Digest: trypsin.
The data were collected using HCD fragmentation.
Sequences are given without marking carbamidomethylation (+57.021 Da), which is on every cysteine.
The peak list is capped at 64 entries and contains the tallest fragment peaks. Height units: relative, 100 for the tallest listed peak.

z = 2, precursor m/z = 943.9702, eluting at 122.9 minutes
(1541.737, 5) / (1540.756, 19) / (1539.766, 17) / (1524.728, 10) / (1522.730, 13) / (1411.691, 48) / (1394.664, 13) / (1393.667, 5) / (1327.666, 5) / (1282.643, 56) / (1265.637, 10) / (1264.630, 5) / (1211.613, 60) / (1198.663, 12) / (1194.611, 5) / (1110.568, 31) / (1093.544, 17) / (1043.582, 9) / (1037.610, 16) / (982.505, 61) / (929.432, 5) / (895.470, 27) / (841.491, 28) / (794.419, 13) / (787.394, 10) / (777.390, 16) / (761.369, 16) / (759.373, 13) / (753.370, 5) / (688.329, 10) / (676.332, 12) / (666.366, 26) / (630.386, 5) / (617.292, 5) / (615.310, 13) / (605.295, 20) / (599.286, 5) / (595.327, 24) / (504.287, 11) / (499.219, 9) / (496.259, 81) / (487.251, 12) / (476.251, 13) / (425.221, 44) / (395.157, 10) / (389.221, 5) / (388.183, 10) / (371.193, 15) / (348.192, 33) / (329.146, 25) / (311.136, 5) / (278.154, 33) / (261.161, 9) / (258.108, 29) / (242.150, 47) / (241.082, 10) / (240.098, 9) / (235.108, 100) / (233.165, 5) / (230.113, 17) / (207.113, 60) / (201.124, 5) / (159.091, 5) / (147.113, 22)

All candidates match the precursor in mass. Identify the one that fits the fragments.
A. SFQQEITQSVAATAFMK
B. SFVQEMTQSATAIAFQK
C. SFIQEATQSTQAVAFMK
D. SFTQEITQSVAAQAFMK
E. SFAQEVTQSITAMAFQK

Which one? C, SFIQEATQSTQAVAFMK. The matched b and y ions number 5 for A, 4 for B, 19 for C, 5 for D and 3 for E.

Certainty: confident
Peak labels: y1 = 147.113, y2 = 278.154, y3 = 425.221, y4 = 496.259, y5 = 595.327, y6 = 666.366, y7 = 794.419, y8 = 895.470, y9 = 982.505, y10 = 1110.568, y11 = 1211.613, y12 = 1282.643, y13 = 1411.691, y14 = 1539.766, b2 = 235.108, b3 = 348.192, b4 = 476.251, b5 = 605.295, b6 = 676.332, y10-NH3 = 1093.544, y12-H2O = 1264.630, y12-NH3 = 1265.637, y13-H2O = 1393.667, y13-NH3 = 1394.664, y14-NH3 = 1522.730, y14-H2O^2 = 761.369, b7-H2O = 759.373, a2 = 207.113, int TQ = 230.113, int FI-CO = 233.165, int QE-H2O = 240.098, int IQ = 242.150, int QE = 258.108, int FI = 261.161, int QEA-H2O = 311.136, int QEA = 329.146, int IQE = 371.193, int ATQS = 388.183, int FIQ = 389.221